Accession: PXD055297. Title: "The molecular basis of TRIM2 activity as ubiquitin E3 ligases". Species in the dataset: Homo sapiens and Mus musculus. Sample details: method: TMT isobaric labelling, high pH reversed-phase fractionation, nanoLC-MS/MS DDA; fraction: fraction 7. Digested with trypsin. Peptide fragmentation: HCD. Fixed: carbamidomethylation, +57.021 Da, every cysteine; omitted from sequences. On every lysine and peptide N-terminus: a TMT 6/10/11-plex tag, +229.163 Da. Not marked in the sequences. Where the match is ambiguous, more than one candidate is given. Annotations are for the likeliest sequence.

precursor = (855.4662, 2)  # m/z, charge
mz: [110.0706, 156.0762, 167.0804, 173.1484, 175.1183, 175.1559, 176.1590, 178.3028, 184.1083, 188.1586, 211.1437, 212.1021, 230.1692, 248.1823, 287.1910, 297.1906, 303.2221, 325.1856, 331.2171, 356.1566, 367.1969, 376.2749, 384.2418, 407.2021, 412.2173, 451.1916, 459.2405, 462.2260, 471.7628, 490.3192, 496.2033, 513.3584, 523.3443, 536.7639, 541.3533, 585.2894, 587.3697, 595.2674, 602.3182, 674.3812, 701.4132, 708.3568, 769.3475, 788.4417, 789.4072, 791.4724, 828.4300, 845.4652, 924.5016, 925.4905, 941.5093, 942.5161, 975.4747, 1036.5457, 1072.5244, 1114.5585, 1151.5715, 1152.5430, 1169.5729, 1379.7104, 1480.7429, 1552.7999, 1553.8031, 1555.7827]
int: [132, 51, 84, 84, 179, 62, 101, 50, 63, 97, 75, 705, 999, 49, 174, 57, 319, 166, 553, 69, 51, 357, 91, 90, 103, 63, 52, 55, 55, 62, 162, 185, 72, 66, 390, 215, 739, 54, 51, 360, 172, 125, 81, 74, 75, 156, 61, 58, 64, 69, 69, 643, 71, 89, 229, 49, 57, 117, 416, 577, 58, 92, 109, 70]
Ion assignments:
ion	m/z
y1 +R	175.1183
y4 +ASE	462.2260
y6 +VI	674.3812
y7 +D	789.4072
y9 +GE	975.4747
y10 +P	1072.5244
y10²⁺	536.7639
y11 +P	1169.5729
y11²⁺	585.2894
y13 +PL	1379.7104
b1 +T	331.2171
b3 +PL	541.3533
b8	1036.5457
y11-H2O	1151.5715
y11-NH3	1152.5430
b3-H2O	523.3443
a1	303.2221
a3	513.3584
int. PPGED	496.2033
int. PPGEDV	595.2674
intact tag	230.1692
Sequence: TPLPPGEDVIASER
ID confidence: secure
Neutral mass: 1708.918 Da